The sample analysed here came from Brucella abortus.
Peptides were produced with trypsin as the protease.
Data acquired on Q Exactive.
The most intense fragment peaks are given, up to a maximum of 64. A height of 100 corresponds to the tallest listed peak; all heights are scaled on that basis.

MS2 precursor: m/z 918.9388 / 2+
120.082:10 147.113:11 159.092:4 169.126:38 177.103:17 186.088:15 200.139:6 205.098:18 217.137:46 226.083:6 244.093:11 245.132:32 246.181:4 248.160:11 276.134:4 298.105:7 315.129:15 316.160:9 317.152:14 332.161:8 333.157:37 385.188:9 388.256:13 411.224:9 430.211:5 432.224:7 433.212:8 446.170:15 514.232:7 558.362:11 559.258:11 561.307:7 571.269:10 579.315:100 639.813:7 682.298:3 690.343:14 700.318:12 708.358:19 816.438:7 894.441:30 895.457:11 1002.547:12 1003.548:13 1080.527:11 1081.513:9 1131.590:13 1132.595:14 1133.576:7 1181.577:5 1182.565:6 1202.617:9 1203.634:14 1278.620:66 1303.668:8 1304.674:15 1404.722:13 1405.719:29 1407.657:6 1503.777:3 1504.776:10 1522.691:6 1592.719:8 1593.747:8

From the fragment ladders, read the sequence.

Precursor: m/z 918.9388; charge: 2+; neutral mass: 1835.863 Da.

Reading the y ions from the C-terminus, with water plus a proton (19.018) as the start:
y1 147.113: +128.095 = K
y2 248.160: +101.047 = T
y3 411.224: +163.064 = Y
y5 579.315: +168.091 = a gap consistent with A + P
y6 708.358: +129.043 = E
y7 894.441: +186.083 = W
y8 1080.527: +186.086 = W
y9 1181.577: +101.050 = T
y10 1278.620: +97.043 = P
y11 1407.657: +129.037 = E
y13 1592.719: +185.062 = a gap consistent with A + N, or G + Q
Step from the final y ion to the whole peptide (MH+): 244.15 = residues left unassigned

b series, reading in from the N-terminus, initial value a proton (1.007):
b2 245.132: +244.125 = a gap consistent with F + P, or L/I + M
b4 430.211: +185.079 = a gap consistent with A + N, or G + Q
b5 559.258: +129.047 = E

These singly charged ions give only part of the sequence: (244.125 Da)(185.079 Da)EPTWWE(168.091 Da)YTK.

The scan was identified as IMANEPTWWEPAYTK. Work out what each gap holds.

- IM: calculated 244.125, observed 244.125
- AN: calculated 185.080, observed 185.079
- PA: calculated 168.090, observed 168.091
Peptide mass: 1835.855 Da (calculated).

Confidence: confident, 99%
Annotated peaks: 147.113 = y1; 159.092 = imm(W); 186.088 = int. AN; 217.137 = a2; 226.083 = int. NE-H2O; 244.093 = int. NE; 245.132 = b2; 248.160 = y2; 315.129 = int. ANE; 332.161 = int. PAY; 385.188 = int. PTW; 411.224 = y3; 430.211 = b4; 433.212 = int. PAYT; 446.170 = int. MANE; 514.232 = int. EPTW; 559.258 = b5; 561.307 = y5-H2O; 571.269 = int. PTWW; 579.315 = y5; 639.813 = y10^2; 690.343 = y6-H2O; 708.358 = y6; 894.441 = y7; 1080.527 = y8; 1181.577 = y9; 1278.620 = y10; 1407.657 = y11; 1592.719 = y13
Likely interfering peptide: GFQVTTAESVEEGIAAVK [z=2] - 205.098 = b2; 246.181 = y2; 333.157 = b3; 388.256 = y4; 432.224 = b4; 558.362 = y6; 1002.547 = y10; 1131.590 = y11; 1303.668 = y13; 1404.722 = y14